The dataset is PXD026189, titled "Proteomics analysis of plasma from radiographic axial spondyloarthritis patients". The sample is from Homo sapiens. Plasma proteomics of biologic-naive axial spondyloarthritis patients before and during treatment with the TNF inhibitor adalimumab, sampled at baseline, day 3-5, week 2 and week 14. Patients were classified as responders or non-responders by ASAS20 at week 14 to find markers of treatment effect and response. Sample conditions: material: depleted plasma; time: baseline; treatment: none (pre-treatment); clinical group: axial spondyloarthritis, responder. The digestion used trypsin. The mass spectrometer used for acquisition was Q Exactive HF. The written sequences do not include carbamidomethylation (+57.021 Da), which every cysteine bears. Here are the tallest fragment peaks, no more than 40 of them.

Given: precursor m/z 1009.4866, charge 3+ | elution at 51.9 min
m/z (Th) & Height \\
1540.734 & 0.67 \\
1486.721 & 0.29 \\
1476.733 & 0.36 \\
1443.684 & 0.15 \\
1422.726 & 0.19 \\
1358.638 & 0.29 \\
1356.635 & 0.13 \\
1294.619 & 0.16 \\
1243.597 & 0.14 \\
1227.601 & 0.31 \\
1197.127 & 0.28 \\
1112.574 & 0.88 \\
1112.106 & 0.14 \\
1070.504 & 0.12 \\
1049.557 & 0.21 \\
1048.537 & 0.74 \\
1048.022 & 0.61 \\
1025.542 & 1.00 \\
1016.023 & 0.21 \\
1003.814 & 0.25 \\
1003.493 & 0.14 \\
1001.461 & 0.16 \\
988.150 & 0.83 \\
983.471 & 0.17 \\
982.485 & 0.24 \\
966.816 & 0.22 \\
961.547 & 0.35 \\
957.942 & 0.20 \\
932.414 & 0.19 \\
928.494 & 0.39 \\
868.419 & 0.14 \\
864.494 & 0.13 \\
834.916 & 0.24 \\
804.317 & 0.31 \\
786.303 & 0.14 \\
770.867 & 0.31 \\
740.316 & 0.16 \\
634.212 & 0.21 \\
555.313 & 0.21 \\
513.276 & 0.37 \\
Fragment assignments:
1025.542,y9+
1112.574,y10+
988.150,precursor-CH4SO+++
1540.734,y14+
1048.022,y19++
928.494,y8+
513.276,y9++
1476.733,y14-CH4SO+
961.547,y9-CH4SO+
770.867,y14++
804.317,b8+
1227.601,y11+
1486.721,b14+
1358.638,b13+
1197.127,y22++
1003.814,precursor-NH3+++
834.916,y15++
1016.023,y19-CH4SO++
634.212,b6+
555.313,internal-PTIDK
957.942,b18++
1422.726,b14-CH4SO+
932.414,b9+
740.316,b8-CH4SO+
1001.461,b19++
1294.619,b13-CH4SO+
1443.684,y13+
868.419,b9-CH4SO+
1003.493,precursor-H2O+++
1243.597,b12+
786.303,b8-H2O+
1356.635,y12+
864.494,y8-CH4SO+
Assignment: GM[Oxidation]ADQDGLKPTIDKPSEDSPPLEM[Oxidation]LGPR (90%)
Elemental formula: C127H208N34O47S2 | Calculated monoisotopic mass: 3025.4373 Da | Precursor mass error: +0.2 ppm | Explained intensity: 85% | From protein: Inter-alpha-trypsin inhibitor heavy chain H1 (ITIH1, P19827) | Protein positions: 613-640 | Protein's organism: Homo sapiens | Precursor neutral mass: 3025.438 Da